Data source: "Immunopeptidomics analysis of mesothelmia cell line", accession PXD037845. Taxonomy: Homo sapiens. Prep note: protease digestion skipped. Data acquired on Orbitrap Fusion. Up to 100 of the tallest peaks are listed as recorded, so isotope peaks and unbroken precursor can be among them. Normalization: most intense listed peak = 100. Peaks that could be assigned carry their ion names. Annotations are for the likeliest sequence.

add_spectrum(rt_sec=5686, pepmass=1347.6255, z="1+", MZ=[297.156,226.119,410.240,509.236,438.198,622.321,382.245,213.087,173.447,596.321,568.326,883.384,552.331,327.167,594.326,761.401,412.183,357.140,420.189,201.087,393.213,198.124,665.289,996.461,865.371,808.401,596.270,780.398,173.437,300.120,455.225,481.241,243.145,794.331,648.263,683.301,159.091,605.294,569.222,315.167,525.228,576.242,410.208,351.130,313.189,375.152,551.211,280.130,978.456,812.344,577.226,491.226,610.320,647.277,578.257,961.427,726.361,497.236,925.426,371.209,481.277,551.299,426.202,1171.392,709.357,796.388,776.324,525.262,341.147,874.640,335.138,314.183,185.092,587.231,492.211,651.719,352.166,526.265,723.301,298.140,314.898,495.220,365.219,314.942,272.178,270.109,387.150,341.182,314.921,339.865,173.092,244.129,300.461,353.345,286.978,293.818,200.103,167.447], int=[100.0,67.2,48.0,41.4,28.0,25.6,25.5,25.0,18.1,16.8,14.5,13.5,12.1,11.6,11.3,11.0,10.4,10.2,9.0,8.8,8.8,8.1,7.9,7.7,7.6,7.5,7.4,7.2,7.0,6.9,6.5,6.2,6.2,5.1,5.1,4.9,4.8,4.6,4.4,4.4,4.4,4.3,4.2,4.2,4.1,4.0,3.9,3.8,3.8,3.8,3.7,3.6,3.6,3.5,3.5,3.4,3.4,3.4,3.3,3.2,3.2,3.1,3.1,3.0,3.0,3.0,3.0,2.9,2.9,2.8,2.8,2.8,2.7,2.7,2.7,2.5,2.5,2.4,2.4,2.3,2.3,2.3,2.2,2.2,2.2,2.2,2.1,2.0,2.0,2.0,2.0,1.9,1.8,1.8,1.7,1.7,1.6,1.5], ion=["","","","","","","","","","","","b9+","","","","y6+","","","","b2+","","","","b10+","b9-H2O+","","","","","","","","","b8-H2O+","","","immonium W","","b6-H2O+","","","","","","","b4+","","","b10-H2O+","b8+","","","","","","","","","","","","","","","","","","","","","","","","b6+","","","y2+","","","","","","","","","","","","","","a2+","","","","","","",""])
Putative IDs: {"AESSPDPQALWF": "probable"}
Source protein: Bromodomain adjacent to zinc finger domain protein 2A (BAZ2A, Q9UIF9)
Species: Homo sapiens
Neutral mass: 1346.618 Da
Residues whose order the peaks leave open: A1-E2, P5-D6, P7-Q8, W11-F12